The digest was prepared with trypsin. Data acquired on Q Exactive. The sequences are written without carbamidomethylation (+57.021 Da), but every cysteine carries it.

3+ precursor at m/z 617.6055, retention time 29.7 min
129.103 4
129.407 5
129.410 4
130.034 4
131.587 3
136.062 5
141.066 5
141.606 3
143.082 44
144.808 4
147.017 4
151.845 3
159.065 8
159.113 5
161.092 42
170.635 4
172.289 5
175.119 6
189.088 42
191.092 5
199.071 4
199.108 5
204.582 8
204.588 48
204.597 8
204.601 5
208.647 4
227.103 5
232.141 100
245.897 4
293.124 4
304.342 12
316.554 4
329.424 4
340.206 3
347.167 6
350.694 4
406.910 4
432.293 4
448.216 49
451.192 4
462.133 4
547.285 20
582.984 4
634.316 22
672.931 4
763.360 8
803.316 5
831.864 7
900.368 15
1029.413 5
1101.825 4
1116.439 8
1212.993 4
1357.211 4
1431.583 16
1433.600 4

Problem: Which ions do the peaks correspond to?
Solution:
232.141: y2
448.216: y4
161.092: a2
189.088: b2
634.316: y6
547.285: y5
763.360: y7
831.864: y15^2
347.167: y3
175.119: y1
199.108: internal TP
227.103: internal PE

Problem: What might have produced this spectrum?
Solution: STPEDRGETDESVTDGR, probability 0.99

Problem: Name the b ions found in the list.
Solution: b2.

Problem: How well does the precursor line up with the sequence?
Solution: theoretical_mz=617.6048; error=+1.1 ppm.